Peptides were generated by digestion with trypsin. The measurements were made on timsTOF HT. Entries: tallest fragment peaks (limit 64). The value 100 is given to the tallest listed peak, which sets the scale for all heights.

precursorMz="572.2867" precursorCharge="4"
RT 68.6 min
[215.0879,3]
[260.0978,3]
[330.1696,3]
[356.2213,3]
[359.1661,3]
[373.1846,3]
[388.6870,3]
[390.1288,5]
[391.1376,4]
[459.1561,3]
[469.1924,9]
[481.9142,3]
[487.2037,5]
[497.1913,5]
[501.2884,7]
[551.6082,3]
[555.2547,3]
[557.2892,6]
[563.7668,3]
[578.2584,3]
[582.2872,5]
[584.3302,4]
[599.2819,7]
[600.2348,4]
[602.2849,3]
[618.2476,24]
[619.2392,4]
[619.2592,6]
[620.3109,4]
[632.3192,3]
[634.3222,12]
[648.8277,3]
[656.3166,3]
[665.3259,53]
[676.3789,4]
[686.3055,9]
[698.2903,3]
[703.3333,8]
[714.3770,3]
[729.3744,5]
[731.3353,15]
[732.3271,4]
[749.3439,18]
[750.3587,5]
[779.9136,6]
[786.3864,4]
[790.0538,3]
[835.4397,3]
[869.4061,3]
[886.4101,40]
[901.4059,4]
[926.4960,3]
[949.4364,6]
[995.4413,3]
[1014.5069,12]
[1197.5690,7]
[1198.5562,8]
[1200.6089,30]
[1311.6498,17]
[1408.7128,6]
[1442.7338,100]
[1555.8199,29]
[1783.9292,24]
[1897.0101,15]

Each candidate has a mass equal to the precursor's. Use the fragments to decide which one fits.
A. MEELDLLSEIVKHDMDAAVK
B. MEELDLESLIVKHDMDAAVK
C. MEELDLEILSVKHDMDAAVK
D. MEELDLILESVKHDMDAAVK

The answer is MEELDLILESVKHDMDAAVK, option D.

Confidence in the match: firm
Marked peaks: 356.2213 [internal ILE], 390.1288 [b3], 487.2037 [internal EELD], 551.6082 [b14^3], 557.2892 [y10^2], 600.2348 [b5-18], 618.2476 [b5], 634.3222 [y6], 656.3166 [y12-18^2], 665.3259 [y12^2], 703.3333 [a6], 731.3353 [b6], 732.3271 [y7-17], 749.3439 [y7], 886.4101 [y8], 1014.5069 [y9], 1200.6089 [y11], 1311.6498 [y12-18], 1442.7338 [y13], 1555.8199 [y14], 1783.9292 [y16], 1897.0101 [y17]